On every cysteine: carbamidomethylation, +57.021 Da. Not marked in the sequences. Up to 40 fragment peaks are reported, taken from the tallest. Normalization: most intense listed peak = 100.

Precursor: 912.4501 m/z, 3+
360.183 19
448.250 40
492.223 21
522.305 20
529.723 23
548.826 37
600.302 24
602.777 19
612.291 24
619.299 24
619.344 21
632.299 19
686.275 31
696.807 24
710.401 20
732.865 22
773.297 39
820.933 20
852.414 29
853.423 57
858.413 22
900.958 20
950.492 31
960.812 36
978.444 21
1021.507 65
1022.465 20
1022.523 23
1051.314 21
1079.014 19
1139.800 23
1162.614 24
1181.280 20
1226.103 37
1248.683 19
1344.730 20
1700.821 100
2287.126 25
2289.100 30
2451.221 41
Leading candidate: DAVYAVSCHPYQPLIAVGSVCGMIK 60%; alternatively something else 40%
Measured neutral mass: 2734.328 Da
Fragment assignments:
448.250  y4
950.492  y9
1021.507  y10
1344.730  y13
2287.126  y21
619.299  b6

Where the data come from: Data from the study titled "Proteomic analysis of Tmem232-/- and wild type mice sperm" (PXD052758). organism=Mus musculus. Experimental condition: material: sperm from caudal epididymis; time: 8 weeks old; multiplexed genotypes: Tmem232 knockout and wild type. The peptides come from proteins digested with trypsin. Acquisition instrument: timsTOF Pro. Fragments with a clear isotope pattern were recalculated as singly charged ions.